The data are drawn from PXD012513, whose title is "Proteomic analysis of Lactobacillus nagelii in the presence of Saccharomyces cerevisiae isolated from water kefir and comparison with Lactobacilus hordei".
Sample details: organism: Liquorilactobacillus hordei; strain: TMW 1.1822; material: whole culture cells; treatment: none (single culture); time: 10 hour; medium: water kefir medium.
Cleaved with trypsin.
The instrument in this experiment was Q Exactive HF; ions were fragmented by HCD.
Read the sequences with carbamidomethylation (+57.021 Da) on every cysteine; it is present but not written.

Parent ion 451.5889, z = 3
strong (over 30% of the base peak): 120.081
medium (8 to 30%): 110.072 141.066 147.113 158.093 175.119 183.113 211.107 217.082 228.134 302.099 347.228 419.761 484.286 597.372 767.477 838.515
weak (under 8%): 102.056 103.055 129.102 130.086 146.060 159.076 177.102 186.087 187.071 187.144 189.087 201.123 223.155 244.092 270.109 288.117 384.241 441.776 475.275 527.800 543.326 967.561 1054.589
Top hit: LNASEAGLLHSIK - 99%
Modified residues: none | Formula: C59H101N17O19 | Calculated mass: 1351.7460 Da | Error: -0.8 ppm | Share of listed intensity explained: 62% | Cleavages seen: 9 of 12 | Observed mass: 1351.745 Da | Residues whose order the peaks leave open: L1-N2, G7-L8, S11-I12
Matched peaks:
102.056 → imm(E)
110.072 → imm(H)
129.102 → y1-H2O
130.086 → y1-NH3
141.066 → int(AS-H2O)
147.113 → y1
158.093 → int(NA-CO)
159.076 → int(AS)
183.113 → int(SI-H2O)
186.087 → int(NA)
189.087 → int(SE-CO)
201.123 → int(SI)
211.107 → b2-NH3
217.082 → int(SE)
228.134 → b2
270.109 → int(ASE-H2O)
288.117 → int(ASE)
347.228 → y3
384.241 → y7 2+
419.761 → y8 2+
475.275 → y9-H2O 2+
484.286 → y4
527.800 → y10 2+
597.372 → y5
767.477 → y7
838.515 → y8
967.561 → y9
1054.589 → y10